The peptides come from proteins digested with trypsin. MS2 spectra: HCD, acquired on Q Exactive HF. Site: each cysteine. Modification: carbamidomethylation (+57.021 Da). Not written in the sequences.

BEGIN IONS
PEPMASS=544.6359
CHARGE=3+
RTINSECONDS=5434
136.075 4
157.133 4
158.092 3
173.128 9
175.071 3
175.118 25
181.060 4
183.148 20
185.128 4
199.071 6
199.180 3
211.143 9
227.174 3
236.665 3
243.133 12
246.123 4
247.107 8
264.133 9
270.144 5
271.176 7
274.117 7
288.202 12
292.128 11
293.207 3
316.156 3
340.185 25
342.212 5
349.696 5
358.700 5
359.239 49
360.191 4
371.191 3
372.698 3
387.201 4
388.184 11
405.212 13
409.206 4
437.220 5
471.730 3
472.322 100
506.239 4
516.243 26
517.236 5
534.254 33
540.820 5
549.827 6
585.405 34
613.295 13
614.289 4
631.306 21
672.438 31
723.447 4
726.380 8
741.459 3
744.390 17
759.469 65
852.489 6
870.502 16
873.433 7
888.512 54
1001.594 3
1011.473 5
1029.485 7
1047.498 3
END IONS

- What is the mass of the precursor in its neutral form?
  1630.886 Da, from (m/z − 1.00728) × 3.

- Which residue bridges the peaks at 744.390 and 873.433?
  For a gap of 129.043, the match is glutamate (E), with residue mass 129.043.

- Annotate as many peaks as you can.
  * 175.12 = y1 +R
* 288.20 = y2 +I
* 359.24 = y3 +A
* 472.32 = y4 +L
* 236.67 = y4^2
* 585.41 = y5 +I
* 293.21 = y5^2
* 672.44 = y6 +S
* 759.47 = y7 +S
* 888.51 = y8 +E
* 1001.59 = y9 +I
* 549.83 = y10^2 +P
* 292.13 = b2 +QY
* 405.21 = b3 +L
* 534.25 = b4 +E
* 631.31 = b5 +P
* 744.39 = b6 +I
* 873.43 = b7 +E
* 1047.50 = b9 +SS
* 158.09 = y1-17
* 271.18 = y2-17
* 342.21 = y3-17
* 741.46 = y7-18
* 870.50 = y8-18
* 540.82 = y10-18^2
* 274.12 = b2-18
* 387.20 = b3-18
* 388.18 = b3-17
* 516.24 = b4-18
* 613.30 = b5-18
* 726.38 = b6-18
* 1029.49 = b9-18
* 264.13 = a2
* 157.13 = internal LA-28
* 175.07 = internal SS
* 183.15 = internal PI-28
* 185.13 = internal LA
* 199.18 = internal IL-28
* 211.14 = internal PI
* 227.17 = internal IL
* 243.13 = internal LE
* 340.19 = internal LEP
* 136.08 = Imm-Y

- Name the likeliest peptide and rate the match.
  QYLEPIESSILAIR, probability 0.99

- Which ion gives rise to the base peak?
  m/z 472.322 is due to y4, that is, the last 4 residues (LAIR), charge 1+.

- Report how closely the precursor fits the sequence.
  The calculated m/z equals 544.6383; accordingly, the error equals -4.4 ppm.

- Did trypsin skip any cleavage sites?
  Zero missed sites.